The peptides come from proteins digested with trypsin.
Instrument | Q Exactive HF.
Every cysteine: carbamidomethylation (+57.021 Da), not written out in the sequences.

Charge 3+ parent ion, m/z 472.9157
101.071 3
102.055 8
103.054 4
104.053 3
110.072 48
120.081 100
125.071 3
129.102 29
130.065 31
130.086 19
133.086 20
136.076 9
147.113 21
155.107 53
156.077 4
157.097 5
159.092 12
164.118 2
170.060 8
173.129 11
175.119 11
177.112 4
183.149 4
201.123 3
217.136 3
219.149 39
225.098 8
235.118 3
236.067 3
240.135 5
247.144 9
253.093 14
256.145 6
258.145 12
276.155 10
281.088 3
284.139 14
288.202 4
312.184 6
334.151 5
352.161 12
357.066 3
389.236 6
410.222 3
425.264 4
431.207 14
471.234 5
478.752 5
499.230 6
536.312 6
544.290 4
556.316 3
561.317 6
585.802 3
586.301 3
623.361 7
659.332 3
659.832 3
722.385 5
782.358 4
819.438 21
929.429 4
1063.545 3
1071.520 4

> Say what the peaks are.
{"102.055": "imm. E", "110.072": "imm. H", "120.081": "imm. F", "129.102": "y1-H2O", "130.086": "y1-NH3", "147.113": "y1", "159.092": "imm. W", "219.149": "a2", "225.098": "internal DH-CO", "235.118": "internal HP", "247.144": "b2", "253.093": "internal DH", "256.145": "internal PW-CO", "258.145": "y2-H2O", "276.155": "y2", "284.139": "internal PW", "352.161": "internal VDH", "389.236": "y3", "410.222": "y6++", "431.207": "internal PWF", "478.752": "y7++", "499.230": "internal FVDH", "536.312": "y4", "544.290": "internal PWFL", "585.802": "y9++", "586.301": "y9++ isotope", "659.332": "y10++", "659.832": "y10++ isotope", "722.385": "y5", "819.438": "y6", "1071.520": "y8"}

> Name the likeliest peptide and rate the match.
VFVDHPWFLEK, near certain

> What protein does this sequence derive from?
Granule-bound starch synthase 1, chloroplastic/amyloplastic (LOC100817424, I1MKC8), residues 169 to 179 (other genes whose proteins hold it: 1).

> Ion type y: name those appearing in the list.
y1, y2, y3, y4, y5, y6, y7, y8, y9 and y10.

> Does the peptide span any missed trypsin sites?
No, none.

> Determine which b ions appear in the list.
b2.